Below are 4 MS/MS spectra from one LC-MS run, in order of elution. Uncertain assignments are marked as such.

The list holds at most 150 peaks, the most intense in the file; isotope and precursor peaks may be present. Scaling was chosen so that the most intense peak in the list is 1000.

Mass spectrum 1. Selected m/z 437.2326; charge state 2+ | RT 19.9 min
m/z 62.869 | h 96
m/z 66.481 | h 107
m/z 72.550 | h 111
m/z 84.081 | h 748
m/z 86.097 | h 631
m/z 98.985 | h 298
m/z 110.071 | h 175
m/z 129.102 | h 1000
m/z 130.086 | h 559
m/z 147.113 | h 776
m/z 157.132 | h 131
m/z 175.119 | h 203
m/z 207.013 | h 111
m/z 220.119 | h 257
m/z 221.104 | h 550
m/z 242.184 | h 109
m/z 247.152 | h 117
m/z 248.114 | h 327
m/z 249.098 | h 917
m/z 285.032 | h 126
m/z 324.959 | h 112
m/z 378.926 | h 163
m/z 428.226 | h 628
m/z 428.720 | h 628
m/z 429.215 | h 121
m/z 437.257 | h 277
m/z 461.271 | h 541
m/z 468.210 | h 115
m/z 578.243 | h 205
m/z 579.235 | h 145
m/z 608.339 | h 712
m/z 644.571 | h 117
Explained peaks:
147.11 → y1 +K
461.27 → y5
608.34 → y6 +F
129.10 → y1-H2O
130.09 → y1-NH3
242.18 → y2-H2O
248.11 → b2-H2O
249.10 → b2-NH3
428.23 → parent-H2O^2
428.72 → parent-NH3^2
84.08 → K-NH3 immonium
86.10 → L/I immonium
110.07 → H immonium
Peptide call: QHFGGSLK
Match confidence: 0.85
Other candidates: none close
Source protein: Urocanate hydratase (hutU, A0ABM5M2R1)
Organism: Bacillus atrophaeus

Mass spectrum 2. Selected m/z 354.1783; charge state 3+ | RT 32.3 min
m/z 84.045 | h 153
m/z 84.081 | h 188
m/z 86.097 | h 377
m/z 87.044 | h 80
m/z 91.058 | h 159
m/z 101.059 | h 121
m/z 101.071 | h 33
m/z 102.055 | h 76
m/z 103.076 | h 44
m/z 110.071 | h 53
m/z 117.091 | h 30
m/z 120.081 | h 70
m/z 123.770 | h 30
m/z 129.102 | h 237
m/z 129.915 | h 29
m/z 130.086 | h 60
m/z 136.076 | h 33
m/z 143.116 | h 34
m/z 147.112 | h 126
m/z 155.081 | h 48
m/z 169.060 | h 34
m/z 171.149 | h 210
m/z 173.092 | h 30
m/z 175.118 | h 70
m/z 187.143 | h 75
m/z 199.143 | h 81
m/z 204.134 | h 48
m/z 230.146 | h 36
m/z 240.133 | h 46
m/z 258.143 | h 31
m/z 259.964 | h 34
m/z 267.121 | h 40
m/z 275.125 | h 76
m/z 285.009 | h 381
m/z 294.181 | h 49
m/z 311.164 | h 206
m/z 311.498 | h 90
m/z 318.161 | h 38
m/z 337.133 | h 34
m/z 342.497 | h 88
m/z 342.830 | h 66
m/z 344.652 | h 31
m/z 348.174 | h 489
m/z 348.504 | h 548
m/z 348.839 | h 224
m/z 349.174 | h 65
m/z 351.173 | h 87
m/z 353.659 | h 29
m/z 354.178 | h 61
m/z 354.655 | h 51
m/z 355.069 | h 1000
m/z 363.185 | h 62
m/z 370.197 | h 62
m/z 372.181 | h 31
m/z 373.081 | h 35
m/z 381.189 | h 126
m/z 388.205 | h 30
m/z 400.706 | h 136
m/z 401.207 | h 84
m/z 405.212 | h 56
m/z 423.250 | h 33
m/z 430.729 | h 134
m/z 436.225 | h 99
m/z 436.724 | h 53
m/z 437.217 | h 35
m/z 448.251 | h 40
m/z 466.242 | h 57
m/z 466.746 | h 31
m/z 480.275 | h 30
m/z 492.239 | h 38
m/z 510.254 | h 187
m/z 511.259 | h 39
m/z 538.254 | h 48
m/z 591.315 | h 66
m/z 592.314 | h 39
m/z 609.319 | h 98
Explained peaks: none
Peptide call: no confident match

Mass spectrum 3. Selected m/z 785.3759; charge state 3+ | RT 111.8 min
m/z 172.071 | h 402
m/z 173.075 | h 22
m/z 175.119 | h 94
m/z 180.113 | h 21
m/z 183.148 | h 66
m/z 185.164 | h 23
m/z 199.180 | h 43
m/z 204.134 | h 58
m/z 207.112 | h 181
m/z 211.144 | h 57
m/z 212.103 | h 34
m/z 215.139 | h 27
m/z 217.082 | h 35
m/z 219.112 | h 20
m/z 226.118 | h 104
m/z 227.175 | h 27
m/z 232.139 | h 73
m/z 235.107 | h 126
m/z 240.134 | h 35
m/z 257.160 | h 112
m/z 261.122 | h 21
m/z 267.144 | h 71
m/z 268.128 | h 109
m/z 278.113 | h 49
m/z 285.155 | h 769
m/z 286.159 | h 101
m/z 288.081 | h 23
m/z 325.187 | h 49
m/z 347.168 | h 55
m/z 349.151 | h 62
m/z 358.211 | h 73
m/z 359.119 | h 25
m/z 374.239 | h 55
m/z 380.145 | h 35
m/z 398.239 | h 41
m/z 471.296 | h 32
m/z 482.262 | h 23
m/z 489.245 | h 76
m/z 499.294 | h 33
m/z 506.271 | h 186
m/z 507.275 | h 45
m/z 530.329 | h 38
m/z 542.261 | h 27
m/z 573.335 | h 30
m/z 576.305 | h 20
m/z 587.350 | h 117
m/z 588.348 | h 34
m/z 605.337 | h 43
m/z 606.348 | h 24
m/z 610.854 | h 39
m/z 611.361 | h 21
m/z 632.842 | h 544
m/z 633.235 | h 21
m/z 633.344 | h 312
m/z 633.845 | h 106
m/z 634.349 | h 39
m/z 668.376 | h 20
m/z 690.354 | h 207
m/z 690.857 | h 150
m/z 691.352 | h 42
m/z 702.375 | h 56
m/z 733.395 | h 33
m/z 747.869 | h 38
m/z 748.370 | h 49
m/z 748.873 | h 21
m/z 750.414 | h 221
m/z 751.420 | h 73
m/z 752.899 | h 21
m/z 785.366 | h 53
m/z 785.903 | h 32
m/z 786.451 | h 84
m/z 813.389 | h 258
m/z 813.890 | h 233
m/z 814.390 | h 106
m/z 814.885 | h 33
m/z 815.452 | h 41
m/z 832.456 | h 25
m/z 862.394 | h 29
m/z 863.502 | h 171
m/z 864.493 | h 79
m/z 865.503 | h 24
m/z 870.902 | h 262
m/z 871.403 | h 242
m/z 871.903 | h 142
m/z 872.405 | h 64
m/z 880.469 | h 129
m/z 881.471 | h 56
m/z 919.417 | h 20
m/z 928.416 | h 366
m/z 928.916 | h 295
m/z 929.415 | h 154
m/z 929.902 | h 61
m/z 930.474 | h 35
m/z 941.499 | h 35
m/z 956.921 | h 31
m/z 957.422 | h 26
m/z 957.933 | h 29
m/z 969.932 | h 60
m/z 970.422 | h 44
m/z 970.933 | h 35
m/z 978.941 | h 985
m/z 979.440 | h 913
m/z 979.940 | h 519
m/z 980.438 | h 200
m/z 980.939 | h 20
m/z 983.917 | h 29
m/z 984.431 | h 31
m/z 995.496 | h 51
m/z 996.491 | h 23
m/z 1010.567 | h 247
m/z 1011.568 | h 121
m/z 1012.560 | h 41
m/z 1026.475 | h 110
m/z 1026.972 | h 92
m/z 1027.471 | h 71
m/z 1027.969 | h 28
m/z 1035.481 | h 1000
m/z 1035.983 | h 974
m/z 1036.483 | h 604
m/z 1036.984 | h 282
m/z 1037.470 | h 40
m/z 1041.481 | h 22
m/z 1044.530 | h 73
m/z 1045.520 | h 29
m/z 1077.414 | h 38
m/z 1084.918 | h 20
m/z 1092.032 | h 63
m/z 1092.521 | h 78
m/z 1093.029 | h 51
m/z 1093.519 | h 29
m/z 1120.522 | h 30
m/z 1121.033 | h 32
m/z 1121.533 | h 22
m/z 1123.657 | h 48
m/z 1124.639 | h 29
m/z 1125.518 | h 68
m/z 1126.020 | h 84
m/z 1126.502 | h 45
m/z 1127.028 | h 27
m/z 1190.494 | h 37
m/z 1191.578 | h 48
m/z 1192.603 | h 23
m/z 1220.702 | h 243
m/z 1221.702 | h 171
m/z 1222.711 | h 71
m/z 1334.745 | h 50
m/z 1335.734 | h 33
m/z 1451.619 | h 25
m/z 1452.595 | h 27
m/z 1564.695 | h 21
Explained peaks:
175.12 → y1 +R
506.27 → y4 +PYA
605.34 → y5 +V
733.40 → y6 +Q
880.47 → y7 +F
995.50 → y8 +D
576.31 → y9^2 +R
632.84 → y10^2 +L
690.35 → y11^2 +D
747.87 → y12^2 +D
813.39 → y13^2 +M
870.90 → y14^2 +D
928.42 → y15^2 +D
978.94 → y16^2 +T
1035.48 → y17^2 +L
1092.03 → y18^2 +L
172.07 → b2 +NG
285.16 → b3 +L
398.24 → b4 +L
489.25 → y4-NH3
862.39 → y14-NH3^2
919.42 → y15-H2O^2
969.93 → y16-H2O^2
1026.48 → y17-H2O^2
267.14 → b3-H2O
268.13 → b3-NH3
482.26 → b5-NH3
257.16 → a3
199.18 → int(LL-CO)
207.11 → int(YA-CO)
215.14 → int(LT)
217.08 → int(TD)
227.18 → int(LL)
235.11 → int(YA)
261.12 → int(PY)
325.19 → int(QVP)
173.08 → b2 iso1
286.16 → b3 iso1
507.28 → y4 iso1
633.34 → y10^2 iso1
633.85 → y10^2 iso2
634.35 → y10^2 iso3
690.86 → y11^2 iso1
691.35 → y11^2 iso2
748.37 → y12^2 iso1
748.87 → y12^2 iso2
813.89 → y13^2 iso1
814.39 → y13^2 iso2
814.89 → y13^2 iso3
871.40 → y14^2 iso1
871.90 → y14^2 iso2
872.41 → y14^2 iso3
881.47 → y7 iso1
928.92 → y15^2 iso1
929.42 → y15^2 iso2
979.44 → y16^2 iso1
979.94 → y16^2 iso2
980.44 → y16^2 iso3
996.49 → y8 iso1
1026.97 → y17-H2O^2 iso1
1027.47 → y17-H2O^2 iso2
1027.97 → y17-H2O^2 iso3
1035.98 → y17^2 iso1
1036.48 → y17^2 iso2
1036.98 → y17^2 iso3
Peptide call: NGLLTDDMDDLRDFQVPYAR
Match confidence: 0.90
Other candidates: none close

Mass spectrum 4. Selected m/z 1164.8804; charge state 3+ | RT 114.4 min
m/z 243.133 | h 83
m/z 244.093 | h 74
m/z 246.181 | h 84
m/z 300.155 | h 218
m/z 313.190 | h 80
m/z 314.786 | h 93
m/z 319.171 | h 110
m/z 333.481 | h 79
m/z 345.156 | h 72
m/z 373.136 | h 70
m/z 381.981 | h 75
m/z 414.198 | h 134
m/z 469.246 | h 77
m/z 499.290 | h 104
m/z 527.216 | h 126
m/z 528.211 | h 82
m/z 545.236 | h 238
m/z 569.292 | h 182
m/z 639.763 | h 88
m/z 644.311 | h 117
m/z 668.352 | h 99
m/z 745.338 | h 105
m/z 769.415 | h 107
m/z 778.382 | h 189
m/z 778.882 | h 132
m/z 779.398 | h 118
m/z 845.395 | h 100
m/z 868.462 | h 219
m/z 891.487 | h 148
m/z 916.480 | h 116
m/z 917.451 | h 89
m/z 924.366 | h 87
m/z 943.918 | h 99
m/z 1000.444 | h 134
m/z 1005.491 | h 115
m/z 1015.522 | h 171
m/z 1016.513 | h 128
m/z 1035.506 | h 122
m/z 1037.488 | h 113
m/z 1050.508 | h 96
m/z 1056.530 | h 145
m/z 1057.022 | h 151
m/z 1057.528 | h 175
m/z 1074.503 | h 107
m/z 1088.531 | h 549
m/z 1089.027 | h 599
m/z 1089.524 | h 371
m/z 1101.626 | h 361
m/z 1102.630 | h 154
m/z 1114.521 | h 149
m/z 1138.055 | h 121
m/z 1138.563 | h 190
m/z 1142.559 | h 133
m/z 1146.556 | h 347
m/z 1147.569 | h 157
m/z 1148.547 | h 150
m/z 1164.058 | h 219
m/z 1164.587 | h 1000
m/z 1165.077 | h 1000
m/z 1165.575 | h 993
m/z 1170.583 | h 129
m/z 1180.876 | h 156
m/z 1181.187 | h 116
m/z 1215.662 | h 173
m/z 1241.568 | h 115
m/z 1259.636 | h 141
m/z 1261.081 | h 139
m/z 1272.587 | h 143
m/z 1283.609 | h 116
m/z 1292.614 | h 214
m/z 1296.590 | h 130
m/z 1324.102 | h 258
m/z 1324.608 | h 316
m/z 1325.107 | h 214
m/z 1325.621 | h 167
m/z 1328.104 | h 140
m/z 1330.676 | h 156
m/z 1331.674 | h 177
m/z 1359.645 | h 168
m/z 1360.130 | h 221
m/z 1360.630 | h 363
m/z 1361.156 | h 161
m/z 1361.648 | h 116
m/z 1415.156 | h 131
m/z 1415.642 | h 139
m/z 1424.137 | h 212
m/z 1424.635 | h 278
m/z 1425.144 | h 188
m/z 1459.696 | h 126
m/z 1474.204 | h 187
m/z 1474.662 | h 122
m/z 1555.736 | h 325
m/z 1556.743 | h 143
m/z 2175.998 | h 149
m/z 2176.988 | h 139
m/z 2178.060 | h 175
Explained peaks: none
Peptide call: unknown

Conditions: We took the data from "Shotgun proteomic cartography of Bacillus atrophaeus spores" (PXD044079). Organism of origin: Bacillus atrophaeus ATCC 9372. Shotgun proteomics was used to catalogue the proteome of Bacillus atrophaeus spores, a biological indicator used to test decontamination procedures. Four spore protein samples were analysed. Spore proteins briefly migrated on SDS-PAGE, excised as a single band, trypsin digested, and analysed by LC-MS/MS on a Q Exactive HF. Sample details: strain: ATCC 9372; material: spores; extract: SDS-PAGE single band, trypsin digest. Proteins were subjected to digestion with trypsin. The experiment used Q Exactive HF as its mass spectrometer.